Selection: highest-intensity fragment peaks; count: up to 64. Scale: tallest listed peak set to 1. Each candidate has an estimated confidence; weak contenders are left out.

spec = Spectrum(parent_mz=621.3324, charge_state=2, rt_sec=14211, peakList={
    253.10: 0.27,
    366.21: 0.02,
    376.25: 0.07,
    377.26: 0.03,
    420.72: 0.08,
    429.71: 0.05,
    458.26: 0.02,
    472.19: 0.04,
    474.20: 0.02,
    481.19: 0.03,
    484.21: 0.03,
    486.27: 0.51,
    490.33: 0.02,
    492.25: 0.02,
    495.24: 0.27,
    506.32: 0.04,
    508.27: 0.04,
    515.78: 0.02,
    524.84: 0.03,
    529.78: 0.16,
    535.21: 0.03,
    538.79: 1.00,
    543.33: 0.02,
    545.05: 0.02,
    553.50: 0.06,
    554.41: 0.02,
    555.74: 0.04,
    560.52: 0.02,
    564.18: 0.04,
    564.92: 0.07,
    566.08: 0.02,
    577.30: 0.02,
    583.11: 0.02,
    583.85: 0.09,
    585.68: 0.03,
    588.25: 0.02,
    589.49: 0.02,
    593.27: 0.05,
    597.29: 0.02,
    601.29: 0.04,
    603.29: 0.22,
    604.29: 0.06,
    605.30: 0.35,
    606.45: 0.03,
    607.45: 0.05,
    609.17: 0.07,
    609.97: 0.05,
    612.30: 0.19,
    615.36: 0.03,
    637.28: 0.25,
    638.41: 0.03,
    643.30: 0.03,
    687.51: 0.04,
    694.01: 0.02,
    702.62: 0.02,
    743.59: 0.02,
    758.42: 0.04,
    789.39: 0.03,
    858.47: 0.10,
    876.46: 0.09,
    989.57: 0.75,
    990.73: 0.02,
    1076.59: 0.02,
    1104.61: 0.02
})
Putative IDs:
#1 (tmt)-DFLPSSISF - high
Elemental formula: C56[13C]4H89N10[15N]O17 | Theoretical neutral mass: 1240.6542 Da | Precursor mass error: -3.2 ppm | Matched intensity: 37% | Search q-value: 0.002 | Measured neutral mass: 1240.650 Da | Peptide ends: one end was not made by the enzyme | Residues whose order the peaks leave open: D1-F2, P4-S5
What each peak is: 989.57 is b7, 605.30 is b3, 253.10 is y2, 637.28 is y6, 612.30 is p-H2O^2+, 858.47 is b6-H2O, 876.46 is b6, 638.41 is y6 iso1, 606.45 is b3 iso1, 789.39 is b5, 577.30 is a3, 1076.59 is b8, 990.73 is b7 iso1, 492.25 is b2, 474.20 is b2-H2O, 366.21 is y3

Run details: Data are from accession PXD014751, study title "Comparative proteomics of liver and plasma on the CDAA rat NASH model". organism=Rattus norvegicus. Recorded for this sample: strain: Han Wistar (RjHan:WI); time: 12 weeks on diet; diet: CDAA and CSAA animals mixed in one TMT plex. Protease: trypsin. MS instrument: Orbitrap Fusion Lumos | fragmentation: CID. Low-resolution MS/MS; allow 0.5 m/z on fragment masses.